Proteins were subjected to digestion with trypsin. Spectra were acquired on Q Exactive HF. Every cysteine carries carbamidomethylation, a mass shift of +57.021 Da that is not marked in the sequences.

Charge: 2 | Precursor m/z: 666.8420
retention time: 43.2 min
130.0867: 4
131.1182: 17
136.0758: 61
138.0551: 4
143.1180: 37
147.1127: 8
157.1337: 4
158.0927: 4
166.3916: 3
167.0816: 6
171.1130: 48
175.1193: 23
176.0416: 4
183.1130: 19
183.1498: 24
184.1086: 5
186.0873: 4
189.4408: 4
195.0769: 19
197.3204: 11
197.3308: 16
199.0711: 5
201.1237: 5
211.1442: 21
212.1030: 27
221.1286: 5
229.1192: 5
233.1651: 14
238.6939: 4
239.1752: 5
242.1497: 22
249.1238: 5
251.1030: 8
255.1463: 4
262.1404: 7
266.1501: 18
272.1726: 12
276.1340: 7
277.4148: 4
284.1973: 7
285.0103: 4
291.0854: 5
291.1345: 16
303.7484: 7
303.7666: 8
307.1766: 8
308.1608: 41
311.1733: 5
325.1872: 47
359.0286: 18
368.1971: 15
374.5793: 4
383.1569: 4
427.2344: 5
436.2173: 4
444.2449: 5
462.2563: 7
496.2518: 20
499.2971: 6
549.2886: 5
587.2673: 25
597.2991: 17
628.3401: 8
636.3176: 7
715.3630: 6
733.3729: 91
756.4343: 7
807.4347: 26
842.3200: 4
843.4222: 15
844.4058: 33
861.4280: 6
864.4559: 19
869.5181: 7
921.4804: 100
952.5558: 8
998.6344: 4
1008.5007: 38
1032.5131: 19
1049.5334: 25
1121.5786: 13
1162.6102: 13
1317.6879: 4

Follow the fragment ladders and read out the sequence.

The precursor has m/z 666.8420 and charge 2+, which gives a neutral mass of 1331.669 Da.

y ladder, read from the C-terminal end, beginning with water plus a proton (19.018):
y1 147.1127: +128.0949 = K
y2 262.1404: +115.0277 = D
y4 462.2563: +200.1159 = tentatively L/I + S, or T + V, order unknown
y5 549.2886: +87.0323 = S
y6 636.3176: +87.0290 = S
y7 733.3729: +97.0553 = P
y8 861.4280: +128.0551 = Q
y9 1008.5007: +147.0727 = F
y10 1121.5786: +113.0779 = L/I
Mass difference, last y ion to MH+: 211.10 = tentatively N + P, order unknown

b ions: N-terminus first, starting mass one proton (1.007):
b2 212.1030: +211.0957 = tentatively N + P, order unknown
b3 325.1872: +113.0842 = L/I

Together the steps give (211.0957 Da)LFQPSS(200.1159 Da)DK, with each open stretch written as its mass. Any L could be I.

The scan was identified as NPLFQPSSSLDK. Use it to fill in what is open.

211.0957 Da is NP, whose residues add up to 211.096.
200.1159 Da is SL, whose residues add up to 200.116.
Total: 1331.672 Da calculated, 1331.669 Da from the precursor.

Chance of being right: 99%
Interpreted peaks:
- 147.1127: y1
- 262.1404: y2
- 462.2563: y4
- 549.2886: y5
- 636.3176: y6
- 733.3729: y7
- 861.4280: y8
- 1008.5007: y9
- 1121.5786: y10
- 212.1030: b2
- 325.1872: b3
- 130.0867: y1-NH3
- 444.2449: y4-H2O
- 715.3630: y7-H2O
- 843.4222: y8-H2O
- 844.4058: y8-NH3
- 195.0769: b2-NH3
- 307.1766: b3-H2O
- 308.1608: b3-NH3
- 184.1086: a2
- 587.2673: int. PSSSLD
Probably co-isolated: AVLQGGPLTGTYR/2 at m/z 666.87, with b2 171.1130, y1 175.1193, b3 284.1973, y4 496.2518, y5 597.2991, y7 807.4347, y8 864.4559, y9 921.4804, y10 1049.5334